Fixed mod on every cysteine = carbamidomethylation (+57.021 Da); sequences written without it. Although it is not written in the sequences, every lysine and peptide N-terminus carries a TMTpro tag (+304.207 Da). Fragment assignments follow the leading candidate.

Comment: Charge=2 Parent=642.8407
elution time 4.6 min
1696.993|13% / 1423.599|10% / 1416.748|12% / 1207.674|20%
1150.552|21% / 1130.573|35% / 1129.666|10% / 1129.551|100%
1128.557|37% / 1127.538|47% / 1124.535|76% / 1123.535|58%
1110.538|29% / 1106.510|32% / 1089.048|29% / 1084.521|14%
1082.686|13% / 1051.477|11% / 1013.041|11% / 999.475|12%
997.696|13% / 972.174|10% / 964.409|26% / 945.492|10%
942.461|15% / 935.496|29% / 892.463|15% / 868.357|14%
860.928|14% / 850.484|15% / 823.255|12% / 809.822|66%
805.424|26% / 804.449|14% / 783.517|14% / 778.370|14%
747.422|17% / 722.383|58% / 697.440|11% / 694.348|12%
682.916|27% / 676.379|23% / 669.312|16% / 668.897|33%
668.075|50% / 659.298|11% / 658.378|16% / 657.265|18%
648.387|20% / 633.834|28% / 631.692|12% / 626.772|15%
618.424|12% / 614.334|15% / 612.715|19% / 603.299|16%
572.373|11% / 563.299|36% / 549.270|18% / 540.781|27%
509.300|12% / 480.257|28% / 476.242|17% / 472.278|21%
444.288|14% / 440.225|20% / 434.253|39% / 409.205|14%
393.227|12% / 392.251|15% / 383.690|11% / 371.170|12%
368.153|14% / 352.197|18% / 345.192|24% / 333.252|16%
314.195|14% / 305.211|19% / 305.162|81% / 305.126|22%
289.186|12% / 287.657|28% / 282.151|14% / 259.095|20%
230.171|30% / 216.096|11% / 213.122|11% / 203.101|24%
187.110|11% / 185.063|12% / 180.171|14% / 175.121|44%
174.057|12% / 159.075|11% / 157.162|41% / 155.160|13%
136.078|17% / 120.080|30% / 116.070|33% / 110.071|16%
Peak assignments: y1 +R = 175.121 | y3 +AF = 393.227 | y4 +S = 480.257 | y6 +IE = 722.383 | b1 +E = 434.253 | b2 +E = 563.299 | b3 +I = 676.379 | b4 +E = 805.424 | b5 +S = 892.463 | y2-NH3 = 305.162 | b3-H2O = 658.378 | b6-H2O = 945.492 | a3 = 648.387 | precursor-H2O++ = 633.834 | immonium F = 120.080
Peptide: EEIESAFR [near certain, 98%]
Modified residues: only the fixed ones
Elemental formula: C50[13C]7H90N12[15N]2O19
Calculated monoisotopic mass: 1283.6682 Da
Error: -1.1 ppm
Bond coverage: 6 of 7
Source protein: Spectrin alpha chain, non-erythrocytic 1 (SPTAN1, Q13813)
Peptide ends: one end was not made by the enzyme
Order taken from the database: A6-F7

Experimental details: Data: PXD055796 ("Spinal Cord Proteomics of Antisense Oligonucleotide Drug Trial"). Source species: Homo sapiens. Conditions of this sample: run type: fraction series; material: spinal cord tissue; extract: high-pH reversed-phase peptide fraction; fraction: 49. Proteolytic enzyme: trypsin. Acquisition: HCD on Orbitrap Astral.